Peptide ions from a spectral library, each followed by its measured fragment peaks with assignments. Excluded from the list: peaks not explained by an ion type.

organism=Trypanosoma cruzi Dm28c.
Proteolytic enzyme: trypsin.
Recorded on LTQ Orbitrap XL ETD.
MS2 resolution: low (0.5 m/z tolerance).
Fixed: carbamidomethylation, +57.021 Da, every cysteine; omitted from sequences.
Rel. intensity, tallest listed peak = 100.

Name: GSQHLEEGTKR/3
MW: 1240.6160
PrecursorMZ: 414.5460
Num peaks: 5
175.13 20 y1
326.95 100 b6^2+
461.30 24 y4
485.35 66 y8^2+
590.31 17 y5
Conf.: 95%

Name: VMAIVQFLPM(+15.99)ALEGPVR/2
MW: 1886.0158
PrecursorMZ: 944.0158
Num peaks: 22
387.32 4 a4
428.33 11 y4
557.41 9 y5
642.53 5 b6
670.50 9 y6
771.49 4 b7-H2O
789.53 16 b7
790.42 4 b7 M+1
874.59 4 a8
885.63 8 b8-NH3 or y16-H2O^2+
902.58 30 b8
903.51 10 b8 M+1
985.51 100 y9
986.53 35 y9 M+1
1098.64 28 y10
1099.55 10 y10 M+1
1217.62 4 b11
1245.62 30 y11
1246.61 8 y11 M+1
1373.80 12 y12
1374.73 6 y12 M+1
1472.81 6 y13
Conf.: 99%

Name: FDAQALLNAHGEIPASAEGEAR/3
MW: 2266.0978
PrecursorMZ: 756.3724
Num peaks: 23
263.23 9 b2
334.24 10 b3
444.44 81 y9^2+
500.91 11 y10^2+
533.26 7 b5
561.44 13 y5
632.40 9 y6
634.64 36 b12^2+
645.38 8 y19^3+
646.33 15 b6
691.18 33 b13^2+
698.31 10 y14^2+
719.41 26 y7
811.74 65 y16^2+
868.27 52 y17^2+
887.47 100 y9
888.48 29 y9 M+1
903.74 87 y18^2+
918.84 9 b18^2+
967.90 29 y19^2+
1060.87 7 y21^2+
1380.72 25 b13
1381.67 21 b13 M+1
Conf.: 99%

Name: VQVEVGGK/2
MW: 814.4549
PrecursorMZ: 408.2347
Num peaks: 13
211.05 13 b2-NH3
228.05 29 b2
261.09 5 y3
327.18 8 b3
358.89 12 y7^2+
489.21 18 y5
490.18 5 y5 M+1
588.30 100 y6
589.28 23 y6 M+1
699.33 11 y7-NH3
700.35 3 y7-NH3 M+1
716.32 5 y7
717.33 3 y7 M+1
Conf.: 99%